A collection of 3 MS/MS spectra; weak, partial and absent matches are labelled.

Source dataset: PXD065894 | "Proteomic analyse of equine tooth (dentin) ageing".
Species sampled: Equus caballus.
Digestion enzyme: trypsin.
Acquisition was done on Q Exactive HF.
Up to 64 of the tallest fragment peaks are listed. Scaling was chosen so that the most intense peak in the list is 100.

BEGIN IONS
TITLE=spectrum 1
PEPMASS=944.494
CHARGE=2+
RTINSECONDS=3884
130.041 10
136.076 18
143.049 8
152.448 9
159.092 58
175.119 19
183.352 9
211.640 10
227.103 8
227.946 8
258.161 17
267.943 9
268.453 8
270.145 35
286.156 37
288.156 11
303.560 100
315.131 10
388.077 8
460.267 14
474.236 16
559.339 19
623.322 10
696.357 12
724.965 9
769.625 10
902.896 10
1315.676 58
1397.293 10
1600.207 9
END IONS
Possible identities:
1. STVWVSAQQVQDVWVR	90%
Elemental formula: C85H130N24O25 | Protein match: Secreted phosphoprotein 24 (SPP2, F7DIX7) | Observed mass: 1886.973 Da
Explained peaks: [(1315.676, "y11"), (159.092, "imm W"), (286.156, "int(VW)"), (270.145, "b3-18"), (559.339, "y4"), (175.119, "y1"), (258.161, "int(VW-28)"), (474.236, "b4"), (460.267, "y3"), (288.156, "b3")]

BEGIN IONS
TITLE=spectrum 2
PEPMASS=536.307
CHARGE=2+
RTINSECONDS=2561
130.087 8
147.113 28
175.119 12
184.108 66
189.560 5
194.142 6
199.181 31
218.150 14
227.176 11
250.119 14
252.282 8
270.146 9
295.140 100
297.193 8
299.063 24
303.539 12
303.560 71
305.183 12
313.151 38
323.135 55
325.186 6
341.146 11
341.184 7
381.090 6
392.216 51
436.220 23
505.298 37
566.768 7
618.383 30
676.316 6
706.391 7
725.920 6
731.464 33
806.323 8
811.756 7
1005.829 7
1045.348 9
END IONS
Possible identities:
1. QDPLLIGSTK	90%
Elemental formula: C47H82N12O16 | Protein match: Fatty acid synthase (FASN, F7DDN1) | Observed mass: 1070.599 Da
Explained peaks: [(323.135, "b3-18"), (392.216, "y4"), (313.151, "a3"), (505.298, "y5"), (731.464, "y7"), (618.383, "y6"), (147.113, "y1"), (436.220, "b4-18"), (341.146, "b3"), (130.087, "y1-17")]

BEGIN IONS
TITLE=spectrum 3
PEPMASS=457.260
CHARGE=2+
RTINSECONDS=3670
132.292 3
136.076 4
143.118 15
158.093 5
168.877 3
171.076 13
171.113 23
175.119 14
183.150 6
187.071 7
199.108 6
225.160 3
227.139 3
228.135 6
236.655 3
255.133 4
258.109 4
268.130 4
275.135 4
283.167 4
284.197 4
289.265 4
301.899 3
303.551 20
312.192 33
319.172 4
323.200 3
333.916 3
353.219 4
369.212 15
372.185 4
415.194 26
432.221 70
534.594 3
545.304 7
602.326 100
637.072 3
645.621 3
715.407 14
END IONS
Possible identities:
1. [Acetyl]-GVLGSVPSR	45%
Observed mass: 912.505 Da
Explained peaks: [(602.326, "y6"), (312.192, "b3"), (171.113, "a2"), (369.212, "b4"), (175.119, "y1"), (715.407, "y7"), (545.304, "y5"), (199.108, "b2"), (158.093, "y1-17"), (284.197, "a3")]